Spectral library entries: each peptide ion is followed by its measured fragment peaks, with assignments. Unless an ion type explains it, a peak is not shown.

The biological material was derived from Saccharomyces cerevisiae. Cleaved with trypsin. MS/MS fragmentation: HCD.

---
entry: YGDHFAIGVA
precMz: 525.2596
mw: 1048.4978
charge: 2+
moz: [86.097, 90.055, 110.072, 120.082, 129.103, 136.077, 157.098, 189.125, 445.187, 473.183, 592.257, 620.253, 663.294, 691.289, 776.377, 804.374, 833.400, 843.385, 861.396, 960.465]
int: [100, 16, 14, 13, 35, 29, 14, 9, 5, 6, 6, 14, 8, 22, 3, 11, 10, 4, 64, 6]
annotation: ["Imm-L/I", "y1", "Imm-H", "Imm-F", "internal GV-CO", "Imm-Y", "internal GV", "y2", "a4", "b4", "a5", "b5", "a6", "b6", "a7", "b7", "a8", "b8-H2O", "b8", "b9"]
Reliability: 99%